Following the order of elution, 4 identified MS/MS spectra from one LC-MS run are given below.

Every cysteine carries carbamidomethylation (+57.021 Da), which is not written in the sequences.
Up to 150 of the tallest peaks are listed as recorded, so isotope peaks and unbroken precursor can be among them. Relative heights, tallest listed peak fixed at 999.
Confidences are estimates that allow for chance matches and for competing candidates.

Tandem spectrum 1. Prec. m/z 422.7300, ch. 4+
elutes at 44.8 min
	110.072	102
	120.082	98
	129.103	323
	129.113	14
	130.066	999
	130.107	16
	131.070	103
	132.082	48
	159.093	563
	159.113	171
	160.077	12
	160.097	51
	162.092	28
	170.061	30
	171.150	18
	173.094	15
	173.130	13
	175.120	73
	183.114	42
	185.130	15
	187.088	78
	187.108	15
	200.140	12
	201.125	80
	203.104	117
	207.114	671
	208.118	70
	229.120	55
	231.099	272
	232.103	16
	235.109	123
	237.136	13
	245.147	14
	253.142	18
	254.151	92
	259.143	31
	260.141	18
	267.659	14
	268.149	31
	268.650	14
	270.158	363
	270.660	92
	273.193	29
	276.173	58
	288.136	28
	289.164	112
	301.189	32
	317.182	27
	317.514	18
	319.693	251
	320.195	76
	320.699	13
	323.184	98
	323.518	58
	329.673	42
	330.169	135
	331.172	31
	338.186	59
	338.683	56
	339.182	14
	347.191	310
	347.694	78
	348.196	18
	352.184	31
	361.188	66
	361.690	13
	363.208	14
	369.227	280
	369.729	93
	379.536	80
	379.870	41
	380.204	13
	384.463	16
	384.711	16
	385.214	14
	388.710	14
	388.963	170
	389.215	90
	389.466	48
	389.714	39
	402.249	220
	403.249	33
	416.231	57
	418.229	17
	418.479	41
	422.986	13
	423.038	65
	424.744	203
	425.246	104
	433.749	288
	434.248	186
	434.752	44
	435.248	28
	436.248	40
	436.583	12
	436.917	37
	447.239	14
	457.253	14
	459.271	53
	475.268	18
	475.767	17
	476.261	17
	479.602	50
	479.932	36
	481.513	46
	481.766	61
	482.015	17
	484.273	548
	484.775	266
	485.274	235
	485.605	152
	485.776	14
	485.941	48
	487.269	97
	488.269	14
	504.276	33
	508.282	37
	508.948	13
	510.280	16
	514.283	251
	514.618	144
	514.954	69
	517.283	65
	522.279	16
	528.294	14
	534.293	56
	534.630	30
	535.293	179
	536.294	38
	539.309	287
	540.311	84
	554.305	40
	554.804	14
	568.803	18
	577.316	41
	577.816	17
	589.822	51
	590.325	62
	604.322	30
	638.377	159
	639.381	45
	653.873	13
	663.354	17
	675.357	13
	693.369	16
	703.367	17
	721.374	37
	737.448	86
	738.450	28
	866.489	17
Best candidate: SFKATWTEVVHINR [almost certain]
Fragment assignments:
  110.072 imm(H)
  120.082 imm(F)
  159.093 imm(W)
  160.097 imm(W) isotope
  173.094 internal AT
  175.120 y1
  200.140 internal KA
  201.125 internal EV-CO
  203.104 internal TE-CO
  207.114 a2
  208.118 a2 isotope
  229.120 internal EV
  231.099 internal TE
  232.103 internal TE isotope
  235.109 b2
  237.136 internal VH
  259.143 b5-H2O(2+)
  260.141 internal TW-CO
  268.149 b5(2+)
  268.650 b5(2+) isotope
  270.158 y4(2+)
  270.660 y4(2+) isotope
  276.173 internal FK
  288.136 internal TW
  289.164 y2
  301.189 internal KAT
  319.693 y5(2+)
  320.195 y5(2+) isotope
  320.699 y5(2+) 2nd isotope
  323.184 y8(3+)
  323.518 y8(3+) isotope
  330.169 internal TEV
  331.172 internal TEV isotope
  352.184 b6-H2O(2+)
  361.188 b6(2+)
  361.690 b6(2+) isotope
  363.208 b3
  369.227 y6(2+)
  369.729 y6(2+) isotope
  402.249 y3
  403.249 y3 isotope
  416.231 b4-H2O
  418.229 p-H2O(4+)
  418.479 p-NH3(4+)
  424.744 y7-H2O(2+)
  425.246 y7-H2O(2+) isotope
  433.749 y7(2+)
  434.248 y7(2+) isotope
  434.752 y7(2+) 2nd isotope
  475.268 y8-H2O(2+)
  475.767 y8-H2O(2+) isotope
  484.273 y8(2+)
  484.775 y8(2+) isotope
  485.274 y8(2+) 2nd isotope
  485.776 y8(2+) 3rd isotope
  487.269 internal KATW
  488.269 internal KATW isotope
  517.283 b5-H2O
  522.279 y4-NH3
  534.293 y13(3+)
  534.630 y13(3+) isotope
  535.293 b5
  536.294 b5 isotope
  539.309 y4
  540.311 y4 isotope
  568.803 y9-NH3(2+)
  577.316 y9(2+)
  577.816 y9(2+) isotope
  638.377 y5
  639.381 y5 isotope
  663.354 y11(2+)
  703.367 b6-H2O
  721.374 b6
  737.448 y6
  738.450 y6 isotope
  866.489 y7

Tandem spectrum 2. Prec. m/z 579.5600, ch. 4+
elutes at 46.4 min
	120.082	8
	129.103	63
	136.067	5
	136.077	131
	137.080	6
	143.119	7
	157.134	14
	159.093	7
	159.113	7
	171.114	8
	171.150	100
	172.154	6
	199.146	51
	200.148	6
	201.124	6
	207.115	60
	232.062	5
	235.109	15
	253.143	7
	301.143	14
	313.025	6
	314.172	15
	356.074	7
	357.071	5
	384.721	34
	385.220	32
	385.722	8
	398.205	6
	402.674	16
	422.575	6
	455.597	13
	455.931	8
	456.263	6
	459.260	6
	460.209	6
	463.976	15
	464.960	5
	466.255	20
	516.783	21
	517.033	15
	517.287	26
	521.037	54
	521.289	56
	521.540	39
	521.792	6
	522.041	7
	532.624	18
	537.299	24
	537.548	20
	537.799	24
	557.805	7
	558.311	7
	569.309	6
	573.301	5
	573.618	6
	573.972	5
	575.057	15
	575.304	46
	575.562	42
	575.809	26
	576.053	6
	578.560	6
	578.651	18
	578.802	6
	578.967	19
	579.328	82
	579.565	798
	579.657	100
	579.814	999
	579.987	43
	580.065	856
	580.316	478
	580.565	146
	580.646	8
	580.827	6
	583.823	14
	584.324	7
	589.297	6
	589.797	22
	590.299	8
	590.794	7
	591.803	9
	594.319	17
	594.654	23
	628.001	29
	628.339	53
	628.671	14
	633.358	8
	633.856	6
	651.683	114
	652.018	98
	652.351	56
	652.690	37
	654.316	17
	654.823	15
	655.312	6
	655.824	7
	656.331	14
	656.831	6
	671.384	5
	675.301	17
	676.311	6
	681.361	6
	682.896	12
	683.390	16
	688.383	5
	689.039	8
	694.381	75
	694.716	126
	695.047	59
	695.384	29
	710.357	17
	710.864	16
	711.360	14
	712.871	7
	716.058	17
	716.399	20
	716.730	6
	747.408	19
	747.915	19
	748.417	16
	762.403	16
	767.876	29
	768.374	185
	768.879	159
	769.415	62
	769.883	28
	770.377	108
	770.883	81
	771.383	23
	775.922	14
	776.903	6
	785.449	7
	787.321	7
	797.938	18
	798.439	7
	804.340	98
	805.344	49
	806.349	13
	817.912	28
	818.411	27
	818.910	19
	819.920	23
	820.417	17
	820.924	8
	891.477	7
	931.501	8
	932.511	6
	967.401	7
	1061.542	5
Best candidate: SFKATWTEVVHINRERWR [highly likely]
Fragment assignments:
  120.082 imm(F)
  159.093 imm(W)
  207.115 a2
  235.109 b2
  422.575 y9(3+)
  455.597 y10(3+)
  455.931 y10(3+) isotope
  456.263 y10(3+) 2nd isotope
  517.287 b5-H2O
  521.037 y16(4+)
  521.289 y16(4+) isotope
  521.540 y16(4+) 2nd isotope
  521.792 y16(4+) 3rd isotope
  557.805 y17(4+)
  575.057 p-H2O(4+)
  575.304 b10(2+)
  575.809 b10(2+) isotope
  579.565 p(4+)
  579.814 p(4+) isotope
  580.065 p(4+) 2nd isotope
  580.316 p(4+) 3rd isotope
  583.823 y8(2+)
  584.324 y8(2+) isotope
  594.319 y13(3+)
  594.654 y13(3+) isotope
  628.001 y14(3+)
  628.339 y4-H2O
  633.358 y9(2+)
  633.856 y9(2+) isotope
  651.683 y15(3+)
  652.018 y15(3+) isotope
  652.351 y15(3+) 2nd isotope
  652.690 y15(3+) 3rd isotope
  682.896 y10(2+)
  694.381 y16(3+)
  694.716 y16(3+) isotope
  695.047 y16(3+) 2nd isotope
  695.384 y16(3+) 3rd isotope
  747.408 y11(2+)
  747.915 y11(2+) isotope
  748.417 y11(2+) 2nd isotope
  797.938 y12(2+)
  798.439 y12(2+) isotope

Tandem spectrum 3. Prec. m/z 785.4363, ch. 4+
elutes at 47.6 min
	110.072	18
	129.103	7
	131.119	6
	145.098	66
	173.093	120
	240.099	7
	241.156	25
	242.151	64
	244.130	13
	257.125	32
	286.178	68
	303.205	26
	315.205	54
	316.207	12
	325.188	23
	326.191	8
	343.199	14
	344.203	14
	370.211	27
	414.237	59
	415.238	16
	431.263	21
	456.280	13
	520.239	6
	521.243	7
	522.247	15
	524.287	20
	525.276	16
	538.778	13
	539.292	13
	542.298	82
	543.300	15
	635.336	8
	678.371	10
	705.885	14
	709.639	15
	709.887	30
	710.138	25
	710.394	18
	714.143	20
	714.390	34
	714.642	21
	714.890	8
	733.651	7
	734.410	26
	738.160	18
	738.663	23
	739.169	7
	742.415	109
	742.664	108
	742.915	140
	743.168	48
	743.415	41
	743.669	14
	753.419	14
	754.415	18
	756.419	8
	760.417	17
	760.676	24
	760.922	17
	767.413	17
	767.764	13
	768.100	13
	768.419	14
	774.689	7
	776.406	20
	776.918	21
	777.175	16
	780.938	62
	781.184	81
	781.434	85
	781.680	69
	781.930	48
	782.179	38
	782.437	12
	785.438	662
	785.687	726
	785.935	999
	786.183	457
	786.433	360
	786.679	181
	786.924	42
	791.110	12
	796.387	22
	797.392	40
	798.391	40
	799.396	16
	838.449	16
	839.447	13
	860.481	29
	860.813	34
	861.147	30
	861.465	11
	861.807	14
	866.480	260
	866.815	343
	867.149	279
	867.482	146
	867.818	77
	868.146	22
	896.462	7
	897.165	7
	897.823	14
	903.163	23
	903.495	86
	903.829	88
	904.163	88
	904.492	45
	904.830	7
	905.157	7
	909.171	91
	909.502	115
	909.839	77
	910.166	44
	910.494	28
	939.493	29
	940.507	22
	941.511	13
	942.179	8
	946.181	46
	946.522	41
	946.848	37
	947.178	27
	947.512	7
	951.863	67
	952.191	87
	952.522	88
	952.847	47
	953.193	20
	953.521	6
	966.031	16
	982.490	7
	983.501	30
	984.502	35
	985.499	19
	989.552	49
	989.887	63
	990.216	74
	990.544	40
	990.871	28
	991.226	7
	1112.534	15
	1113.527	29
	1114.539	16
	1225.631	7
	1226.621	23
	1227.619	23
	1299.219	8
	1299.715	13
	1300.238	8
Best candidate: TALQQPEAIEKPKALSLMLHTADISHPAK [highly likely]
Fragment assignments:
  110.072 imm(H)
  129.103 y1-H2O
  145.098 a2
  173.093 b2
  242.151 internal LQ
  257.125 internal QQ
  286.178 b3
  315.205 y3
  316.207 y3 isotope
  370.211 internal LQQ
  414.237 b4
  415.238 b4 isotope
  524.287 b5-H2O
  525.276 b5-NH3
  538.778 y10(2+)
  539.292 y5
  542.298 b5
  543.300 b5 isotope
  714.143 y26(4+)
  714.390 y26(4+) isotope
  714.642 y26(4+) 2nd isotope
  714.890 y26(4+) 3rd isotope
  742.415 y27(4+)
  742.664 y27(4+) isotope
  742.915 y27(4+) 2nd isotope
  743.168 y27(4+) 3rd isotope
  753.419 b14(2+)
  767.413 y7
  767.764 b21(3+)
  768.100 b21(3+) isotope
  768.419 y7 isotope
  780.938 p-H2O(4+)
  781.184 p-NH3(4+)
  781.434 p-NH3(4+) isotope
  781.680 p-NH3(4+) 2nd isotope
  781.930 p-NH3(4+) 3rd isotope
  785.438 p(4+)
  785.687 p(4+) isotope
  785.935 p(4+) 2nd isotope
  786.183 p(4+) 3rd isotope
  791.110 y22(3+)
  838.449 y8
  839.447 y8 isotope
  866.480 y24(3+)
  866.815 y24(3+) isotope
  867.149 y24(3+) 2nd isotope
  867.482 y24(3+) 3rd isotope
  909.171 y25(3+)
  909.502 y25(3+) isotope
  909.839 y25(3+) 2nd isotope
  910.166 y25(3+) 3rd isotope
  939.493 y9
  942.179 b26(3+)
  951.863 y26(3+)
  952.191 y26(3+) isotope
  952.522 y26(3+) 2nd isotope
  989.552 y27(3+)
  989.887 y27(3+) isotope
  990.216 y27(3+) 2nd isotope
  990.544 y27(3+) 3rd isotope
  1299.219 y24(2+)
  1299.715 y24(2+) isotope

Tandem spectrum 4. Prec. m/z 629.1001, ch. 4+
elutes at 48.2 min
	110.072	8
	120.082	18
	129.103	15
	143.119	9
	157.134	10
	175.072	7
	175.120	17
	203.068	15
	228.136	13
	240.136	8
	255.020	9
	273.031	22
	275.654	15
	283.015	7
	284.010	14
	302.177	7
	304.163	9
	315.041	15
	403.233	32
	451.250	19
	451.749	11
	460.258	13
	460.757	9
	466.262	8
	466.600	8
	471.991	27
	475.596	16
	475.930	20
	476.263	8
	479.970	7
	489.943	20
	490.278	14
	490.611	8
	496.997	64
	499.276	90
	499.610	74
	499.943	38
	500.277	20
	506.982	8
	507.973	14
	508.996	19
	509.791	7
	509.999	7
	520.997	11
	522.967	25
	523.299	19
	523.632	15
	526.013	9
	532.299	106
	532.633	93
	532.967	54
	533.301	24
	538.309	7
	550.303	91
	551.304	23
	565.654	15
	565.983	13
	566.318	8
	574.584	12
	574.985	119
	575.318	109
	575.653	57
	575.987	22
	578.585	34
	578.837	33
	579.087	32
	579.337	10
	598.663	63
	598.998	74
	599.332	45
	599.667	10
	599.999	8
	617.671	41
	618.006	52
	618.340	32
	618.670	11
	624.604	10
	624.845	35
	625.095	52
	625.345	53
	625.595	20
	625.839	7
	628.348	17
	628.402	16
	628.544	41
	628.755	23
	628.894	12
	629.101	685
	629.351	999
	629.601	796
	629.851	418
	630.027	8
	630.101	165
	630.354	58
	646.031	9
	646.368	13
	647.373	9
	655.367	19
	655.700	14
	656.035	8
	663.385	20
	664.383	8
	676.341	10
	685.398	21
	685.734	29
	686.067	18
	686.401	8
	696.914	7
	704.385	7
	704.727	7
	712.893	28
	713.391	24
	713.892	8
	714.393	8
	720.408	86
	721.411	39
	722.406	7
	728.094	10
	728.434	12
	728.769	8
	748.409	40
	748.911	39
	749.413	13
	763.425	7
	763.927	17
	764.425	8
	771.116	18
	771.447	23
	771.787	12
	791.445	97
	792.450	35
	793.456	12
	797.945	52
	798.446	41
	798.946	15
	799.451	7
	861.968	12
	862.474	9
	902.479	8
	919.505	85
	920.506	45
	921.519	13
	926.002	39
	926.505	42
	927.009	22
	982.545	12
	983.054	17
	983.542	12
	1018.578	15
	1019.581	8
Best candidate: SDEKPRFKSIVHAVQAGIFVER [almost certain]
Fragment assignments:
  110.072 imm(H)
  120.082 imm(F)
  175.072 a2
  175.120 y1
  203.068 b2
  228.136 internal VQ
  275.654 y4(2+)
  304.163 y2
  403.233 y3
  451.250 y8-H2O(2+)
  451.749 y8-H2O(2+) isotope
  460.258 y8(2+)
  460.757 y8(2+) isotope
  475.596 b12(3+)
  475.930 b12(3+) isotope
  476.263 b12(3+) 2nd isotope
  499.276 b13(3+)
  499.610 b13(3+) isotope
  499.943 b13(3+) 2nd isotope
  500.277 b13(3+) 3rd isotope
  509.791 y9(2+)
  532.299 b14(3+)
  532.633 b14(3+) isotope
  532.967 b14(3+) 2nd isotope
  533.301 b14(3+) 3rd isotope
  550.303 y4
  551.304 y4 isotope
  574.985 b15(3+)
  575.318 b15(3+) isotope
  575.653 b15(3+) 2nd isotope
  575.987 b15(3+) 3rd isotope
  578.585 y20(4+)
  578.837 y20(4+) isotope
  579.087 y20(4+) 2nd isotope
  579.337 y20(4+) 3rd isotope
  598.663 b16(3+)
  598.998 b16(3+) isotope
  599.332 b16(3+) 2nd isotope
  599.667 b16(3+) 3rd isotope
  617.671 b17(3+)
  618.006 b17(3+) isotope
  618.340 b17(3+) 2nd isotope
  618.670 b17(3+) 3rd isotope
  624.845 p-NH3(4+)
  625.095 p-NH3(4+) isotope
  625.345 p-NH3(4+) 2nd isotope
  625.595 p-NH3(4+) 3rd isotope
  629.101 p(4+)
  629.351 p(4+) isotope
  629.601 p(4+) 2nd isotope
  629.851 p(4+) 3rd isotope
  655.367 b18(3+)
  655.700 b18(3+) isotope
  656.035 b18(3+) 2nd isotope
  663.385 y5
  664.383 y5 isotope
  685.398 y18(3+)
  685.734 y18(3+) isotope
  686.067 y18(3+) 2nd isotope
  686.401 y18(3+) 3rd isotope
  704.385 b19(3+)
  712.893 b12(2+)
  713.391 b12(2+) isotope
  713.892 b12(2+) 2nd isotope
  714.393 b12(2+) 3rd isotope
  720.408 y6
  721.411 y6 isotope
  728.094 y19(3+)
  728.434 y19(3+) isotope
  728.769 y19(3+) 2nd isotope
  748.409 b13(2+)
  748.911 b13(2+) isotope
  749.413 b13(2+) 2nd isotope
  771.116 y20(3+)
  771.447 y20(3+) isotope
  771.787 y20(3+) 2nd isotope
  791.445 y7
  792.450 y7 isotope
  793.456 y7 2nd isotope
  797.945 b14(2+)
  798.446 b14(2+) isotope
  798.946 b14(2+) 2nd isotope
  799.451 b14(2+) 3rd isotope
  861.968 b15(2+)
  862.474 b15(2+) isotope
  902.479 y8-NH3
  919.505 y8
  920.506 y8 isotope
  926.002 b17(2+)
  926.505 b17(2+) isotope
  927.009 b17(2+) 2nd isotope
  982.545 b18(2+)
  983.054 b18(2+) isotope
  1018.578 y9
  1019.581 y9 isotope

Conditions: Taxonomy: Homo sapiens. Proteins were digested with trypsin. The fragmentation method was HCD.